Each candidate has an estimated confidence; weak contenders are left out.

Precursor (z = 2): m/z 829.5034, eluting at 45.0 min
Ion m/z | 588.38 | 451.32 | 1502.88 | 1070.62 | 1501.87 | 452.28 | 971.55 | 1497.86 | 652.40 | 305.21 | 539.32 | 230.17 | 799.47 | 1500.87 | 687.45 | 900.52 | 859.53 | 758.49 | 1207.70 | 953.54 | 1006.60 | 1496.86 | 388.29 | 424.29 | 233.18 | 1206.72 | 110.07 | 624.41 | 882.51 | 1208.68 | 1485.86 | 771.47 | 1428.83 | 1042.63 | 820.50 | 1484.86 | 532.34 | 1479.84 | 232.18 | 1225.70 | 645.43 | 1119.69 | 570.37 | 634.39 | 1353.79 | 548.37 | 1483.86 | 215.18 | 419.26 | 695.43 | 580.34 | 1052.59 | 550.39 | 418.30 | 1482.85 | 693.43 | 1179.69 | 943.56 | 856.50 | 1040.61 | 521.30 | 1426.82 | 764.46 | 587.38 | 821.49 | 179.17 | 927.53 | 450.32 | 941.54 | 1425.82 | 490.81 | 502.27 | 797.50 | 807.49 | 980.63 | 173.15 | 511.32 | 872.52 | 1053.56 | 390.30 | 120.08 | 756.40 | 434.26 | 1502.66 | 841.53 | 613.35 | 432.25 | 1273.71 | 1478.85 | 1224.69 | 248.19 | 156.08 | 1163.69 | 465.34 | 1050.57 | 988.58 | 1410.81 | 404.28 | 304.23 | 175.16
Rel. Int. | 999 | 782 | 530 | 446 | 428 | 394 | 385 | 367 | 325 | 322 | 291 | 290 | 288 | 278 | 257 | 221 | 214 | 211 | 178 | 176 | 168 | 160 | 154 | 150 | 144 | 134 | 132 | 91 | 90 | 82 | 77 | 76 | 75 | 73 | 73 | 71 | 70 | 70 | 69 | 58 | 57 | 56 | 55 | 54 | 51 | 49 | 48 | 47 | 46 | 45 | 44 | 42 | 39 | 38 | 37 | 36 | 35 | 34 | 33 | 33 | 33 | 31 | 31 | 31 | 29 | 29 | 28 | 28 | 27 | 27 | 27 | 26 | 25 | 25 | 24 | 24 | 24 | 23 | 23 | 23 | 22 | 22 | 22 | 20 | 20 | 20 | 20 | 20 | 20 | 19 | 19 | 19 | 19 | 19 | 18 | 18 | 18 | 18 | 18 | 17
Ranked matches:
1. (tmtpro)-FSLFTAVHK(tmtpro) 0.99
Modifications: a TMTpro tag on the N-terminus and a TMTpro tag on K9
Calculated mass: 1656.9849 Da
Precursor mass error: +4.5 ppm
Cleavages seen: 8 of 8
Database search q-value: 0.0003
From protein: GMP reductase 2 (GMPR2, Q9P2T1)
Protein positions: 70-78
Observed mass: 1656.992 Da
Order taken from the database: none
Labelled peaks: 110.07 immonium H | 120.08 immonium F | 305.21 intact tag | 424.29 a1 | 451.32 y1 | 452.28 b1 | 511.32 a2 | 521.30 b2-H2O | 539.32 b2 | 570.37 y2-H2O | 588.38 y2 | 624.41 a3 | 634.39 b3-H2O | 652.40 b3 | 687.45 y3 | 758.49 y4 | 771.47 a4 | 799.47 b4 | 820.50 prec-H2O²⁺ | 841.53 y5-H2O | 859.53 y5 | 872.52 a5 | 882.51 b5-H2O | 900.52 b5 | 943.56 a6 | 953.54 b6-H2O | 971.55 b6 | 988.58 y6-H2O | 1006.60 y6 | 1042.63 a7 | 1070.62 b7 | 1119.69 y7 | 1206.72 y8

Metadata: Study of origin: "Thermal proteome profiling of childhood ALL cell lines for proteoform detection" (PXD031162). Sample from Homo sapiens. Sample conditions: material: cells; health: childhood B cell precursor acute lymphoblastic leukemia; extract: soluble protein after heat treatment; fraction: 57. Digestion was done with trypsin. Measured on Q Exactive HF (HCD).